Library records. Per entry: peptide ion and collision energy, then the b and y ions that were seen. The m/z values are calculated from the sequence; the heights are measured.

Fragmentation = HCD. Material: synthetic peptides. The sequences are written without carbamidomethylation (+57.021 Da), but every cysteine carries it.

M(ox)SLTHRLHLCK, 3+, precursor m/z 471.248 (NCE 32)
147.113	42	y1
235.075	17	b2
279.147	6	y4++
307.143	53	y2
348.159	31	b3
413.739	9	y6++
420.228	27	y3
428.229	9	b7++
482.269	62	y7++
496.758	10	b8++
532.793	100	y8++
553.300	5	b9++
557.286	12	y4
589.335	37	y9++
632.851	52	y10++
670.370	12	y5
826.472	5	y6
855.451	7	b7
963.531	5	y7

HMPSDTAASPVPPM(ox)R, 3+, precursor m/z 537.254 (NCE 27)
175.119	5	y1
258.634	36	y4++
269.107	7	b2
335.137	6	b6++
356.694	18	y6++
370.655	21	b7++
400.210	5	y7++
406.174	9	b8++
449.690	19	b9++
516.260	100	y4
669.266	8	b6
712.381	85	y6
740.303	35	b7
799.413	18	y7
811.340	32	b8
898.372	25	b9

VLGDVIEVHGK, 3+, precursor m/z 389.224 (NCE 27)
147.113	3	y1
204.134	18	y2
213.160	31	b2
220.634	2	y4++
270.181	1	b3
285.156	1	y5++
341.193	44	y3
341.698	12	y6++
385.208	20	b4
391.232	19	y7++
440.262	33	y4
448.745	9	y8++
477.256	33	y9++
484.277	4	b5
533.798	14	y10++
569.304	94	y5
597.361	1	b6
682.388	100	y6
726.403	1	b7
781.457	16	y7
896.484	8	y8
953.505	16	y9

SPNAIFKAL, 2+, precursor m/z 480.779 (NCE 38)
132.102	70	y1
185.092	84	b2
203.139	48	y2
296.197	4	y5++
299.135	42	b3
331.234	100	y3
370.172	94	b4
437.263	13	y8++
478.302	81	y4
483.256	26	b5
591.386	14	y5
630.325	6	b6
662.424	17	y6
776.466	21	y7
829.457	3	b8

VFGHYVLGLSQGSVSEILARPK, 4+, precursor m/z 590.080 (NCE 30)
147.113	33	y1
233.162	20	y6+++
244.166	39	y2
247.144	5	b2
304.166	19	b3
349.240	6	y6++
400.267	13	y3
441.224	11	b4
457.277	20	y8++
471.304	45	y4
506.811	7	y9++
537.293	13	b10++
550.327	10	y10++
578.838	87	y11++
584.388	59	y5
604.288	29	b5
642.867	44	y12++
673.349	16	b13++
686.383	100	y13++
697.472	22	y6
703.356	44	b6
704.392	26	y20+++
742.925	17	y14++
771.436	61	y15++
816.440	18	b7
826.515	17	y7
827.978	20	y16++
873.462	63	b8
913.547	42	y8
986.546	16	b9
1156.668	15	y11

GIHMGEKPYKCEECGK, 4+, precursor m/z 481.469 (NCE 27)
147.113	29	y1
171.113	13	b2
204.134	17	y2
308.172	18	b3
364.165	5	y3
377.189	9	b7++
390.835	29	y9+++
391.644	6	y6++
495.555	7	y12+++
537.223	8	y8++
539.235	22	y13+++
584.922	100	y14+++
585.750	91	y9++
622.250	10	y5
625.276	19	b6
649.797	9	y10++
714.318	5	y11++
742.829	9	y12++
782.281	9	y6

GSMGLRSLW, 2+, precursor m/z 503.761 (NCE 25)
145.061	8	b2
205.097	53	y1
276.101	2	b3
318.181	3	y2
333.123	5	b4
345.174	1	b7++
366.214	1	y6++
401.716	2	b8++
405.213	1	y3
431.734	39	y7++
446.207	2	b5
475.250	3	y8++
561.314	19	y4
602.308	8	b6
674.398	17	y5
689.340	7	b7
731.420	100	y6
802.424	77	b8
862.460	28	y7

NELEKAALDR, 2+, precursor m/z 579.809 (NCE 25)
175.119	41	y1
244.093	84	b2
290.146	6	y2
337.203	5	y6++
357.177	48	b3
403.230	11	y3
458.267	85	y8++
474.267	33	y4
486.219	27	b4
522.788	100	y9++
545.304	81	y5
614.314	5	b5
673.399	73	y6
685.352	16	b6
756.389	9	b7
802.442	92	y7
869.473	7	b8
915.526	58	y8
984.500	24	b9
1044.568	6	y9

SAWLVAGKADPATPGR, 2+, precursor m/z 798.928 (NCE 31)
159.076	7	b2
175.119	10	y1
329.193	16	y3
345.156	62	b3
430.241	9	y4
458.240	34	b4
557.308	9	b5
570.312	8	y12++
598.331	100	y6
713.358	14	y7
719.894	9	y14++
784.395	19	y8
813.462	6	b8
884.499	9	b9
969.511	37	y10
999.526	26	b10
1040.548	45	y11
1139.617	26	y12